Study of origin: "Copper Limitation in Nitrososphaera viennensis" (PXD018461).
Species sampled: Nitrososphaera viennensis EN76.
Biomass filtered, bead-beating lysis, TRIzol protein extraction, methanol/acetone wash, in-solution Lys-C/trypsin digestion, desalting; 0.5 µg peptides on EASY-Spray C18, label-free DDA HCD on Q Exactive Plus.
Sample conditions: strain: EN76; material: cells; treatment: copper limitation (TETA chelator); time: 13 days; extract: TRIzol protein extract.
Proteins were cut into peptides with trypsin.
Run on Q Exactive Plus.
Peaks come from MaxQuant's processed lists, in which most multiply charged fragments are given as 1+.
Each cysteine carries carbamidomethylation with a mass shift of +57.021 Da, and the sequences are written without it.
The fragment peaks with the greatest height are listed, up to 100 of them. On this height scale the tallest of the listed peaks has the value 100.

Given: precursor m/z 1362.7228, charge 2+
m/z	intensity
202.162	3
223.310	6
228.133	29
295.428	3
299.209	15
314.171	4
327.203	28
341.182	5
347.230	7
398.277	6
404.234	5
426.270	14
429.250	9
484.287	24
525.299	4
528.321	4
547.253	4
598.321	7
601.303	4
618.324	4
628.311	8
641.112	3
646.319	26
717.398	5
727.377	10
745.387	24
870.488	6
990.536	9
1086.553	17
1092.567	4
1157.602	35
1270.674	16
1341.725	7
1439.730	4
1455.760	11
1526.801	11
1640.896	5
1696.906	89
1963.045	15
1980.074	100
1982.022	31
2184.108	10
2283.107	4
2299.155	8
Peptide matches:
* GGIVVDGFPSVGLANAIASECLIHSLK (very strong, 99%)
Chemical formula: C121H198N32O37S; Monoisotopic mass: 2723.4316 Da; Error: -0.2 ppm; Explained intensity: 80%; Source protein: Proteasome assembly chaperone family protein (NVIE_025190, A0A060HMR8); Protein positions: 48-74; Observed mass: 2723.431 Da; Order not fixed by the main ion series: G1-I3, P9-V11, G12-L13, S19-E20, C21-I23, S25-K27
Peak identities:
1980.074  y19
1696.906  y16
1157.602  y10
228.133  b3
327.203  b4
484.287  y4
745.387  b8
1086.553  y9
1270.674  y11
1963.045  y19-17
299.209  a4
426.270  b5
1455.760  y13
1526.801  y14
727.377  b8-18
2184.108  y21
990.536  y19^2+
2299.155  y22
1341.725  y12
598.321  b7
347.230  y3
870.488  y7
398.277  a5
341.182  int PSVG
1092.567  y21^2+
525.299  int PSVGLA
314.171  int VVD